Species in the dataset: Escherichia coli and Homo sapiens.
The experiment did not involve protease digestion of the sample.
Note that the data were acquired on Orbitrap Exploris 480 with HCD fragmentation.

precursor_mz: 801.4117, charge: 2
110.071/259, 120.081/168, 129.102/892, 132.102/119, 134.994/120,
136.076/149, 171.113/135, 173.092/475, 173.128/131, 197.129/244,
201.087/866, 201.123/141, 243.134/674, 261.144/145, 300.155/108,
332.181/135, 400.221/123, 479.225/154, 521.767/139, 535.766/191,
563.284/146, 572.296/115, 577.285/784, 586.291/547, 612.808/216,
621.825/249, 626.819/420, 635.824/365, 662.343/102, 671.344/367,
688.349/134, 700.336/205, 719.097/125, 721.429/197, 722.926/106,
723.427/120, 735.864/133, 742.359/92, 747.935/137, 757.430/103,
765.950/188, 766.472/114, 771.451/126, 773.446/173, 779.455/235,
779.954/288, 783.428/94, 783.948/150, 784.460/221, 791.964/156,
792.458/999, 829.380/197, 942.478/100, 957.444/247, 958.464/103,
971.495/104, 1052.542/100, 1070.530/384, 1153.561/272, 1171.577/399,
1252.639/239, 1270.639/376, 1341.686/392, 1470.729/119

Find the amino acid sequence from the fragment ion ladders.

The 2+ precursor at m/z 801.4117 corresponds to a neutral mass of 1600.809 Da.

y series, C-terminal end first, starting from the mass of water plus a proton (19.018):
y1 132.102: +113.084 = L/I
y2 261.144: +129.042 = E
y3 332.181: +71.037 = A
y ion 773.446: +441.265 = residues not identified by this step
Difference between MH+ and the last y ion: 828.37 = residues not identified by this step

We read the b series from the N-terminus, starting from a proton (1.007):
b2 201.087: +200.080 = tentatively A + E, or C + P, order unknown
b4 400.221: +199.134 = tentatively A + K, order unknown
b5 563.284: +163.063 = Y
b6 700.336: +137.052 = H
b7 829.380: +129.044 = E
b8 957.444: +128.064 = Q
b9 1070.530: +113.086 = L/I
b10 1171.577: +101.047 = T
b11 1270.639: +99.062 = V
b12 1341.686: +71.047 = A
b13 1470.729: +129.043 = E
MH+ - H2O - last b ion: 113.08 = L/I

Putting the steps together: (200.080 Da)(199.134 Da)YHEQLTVAEL. This is not a full sequence. Mass does not tell L from I, so L stands for either.

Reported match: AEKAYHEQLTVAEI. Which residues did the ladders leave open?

200.080 = AE (calculated 200.080)
199.134 = KA (calculated 199.132)
The peptide's calculated mass is 1600.810 Da.

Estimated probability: 99%
Marked peaks:
110.07	immonium H
132.10	y1
136.08	immonium Y
171.11	int. VA
173.09	a2
173.13	int. TV-CO
201.09	b2
201.12	int. TV
243.13	y2-H2O
261.14	y2
300.16	int. VAE
332.18	y3
400.22	b4
479.23	b8^2+
535.77	b9^2+
563.28	b5
577.29	b10-H2O^2+
586.29	b10^2+
626.82	b11-H2O^2+
635.82	b11^2+
662.34	b12-H2O^2+
671.34	b12^2+
700.34	b6
735.86	b13^2+
773.45	y7
829.38	b7
957.44	b8
1070.53	b9
1153.56	b10-H2O
1171.58	b10
1252.64	b11-H2O
1270.64	b11
1341.69	b12
1470.73	b13